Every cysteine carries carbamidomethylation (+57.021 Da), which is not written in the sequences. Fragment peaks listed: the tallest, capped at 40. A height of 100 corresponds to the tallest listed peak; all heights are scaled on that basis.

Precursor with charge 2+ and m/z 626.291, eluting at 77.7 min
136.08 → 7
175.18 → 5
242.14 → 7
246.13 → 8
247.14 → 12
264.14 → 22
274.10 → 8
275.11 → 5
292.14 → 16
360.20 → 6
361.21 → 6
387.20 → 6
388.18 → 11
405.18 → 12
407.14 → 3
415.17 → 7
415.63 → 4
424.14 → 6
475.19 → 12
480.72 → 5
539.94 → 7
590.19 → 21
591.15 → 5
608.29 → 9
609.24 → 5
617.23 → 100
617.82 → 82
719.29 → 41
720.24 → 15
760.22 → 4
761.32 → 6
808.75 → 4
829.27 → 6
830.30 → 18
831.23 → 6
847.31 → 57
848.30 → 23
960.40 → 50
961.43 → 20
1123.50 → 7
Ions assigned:
ion	m/z
y1	175.18
y2	361.21
y3	475.19
y4	590.19
y5	719.29
y5++	360.20
y6	847.31
y6++	424.14
y7	960.40
y7++	480.72
y8	1123.50
b2	292.14
b3	405.18
y6-H2O	829.27
y6-NH3	830.30
y6-H2O++	415.17
b2-H2O	274.10
b3-H2O	387.20
b3-NH3	388.18
b6-NH3	760.22
a2	264.14
prec-H2O++	617.23
Imm-Y	136.08
y4 isotope	591.15
y5 isotope	720.24
y6-NH3 isotope	831.23
y6 isotope	848.30
y7 isotope	961.43
Possible sequences:
1) QYIQEDNWR - very strong, 99%
Modified residues: none; Chemical formula: C55H78N16O18; Theoretical neutral mass: 1250.5680 Da; Cleavages seen: 8 of 8; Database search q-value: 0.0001; Source protein: Ubiquitin carboxyl-terminal hydrolase 28 (Usp28, Q5I043); Organism: Mus musculus; Measured neutral mass: 1250.567 Da; Order taken from the database: none

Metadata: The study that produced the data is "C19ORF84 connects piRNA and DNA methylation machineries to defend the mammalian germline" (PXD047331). The specimen is from Mus musculus. The proteins were cleaved with trypsin. Instrument used: Orbitrap Fusion Lumos. Fragmentation used: HCD. Fragment masses are of low resolution, good to about 0.5 m/z.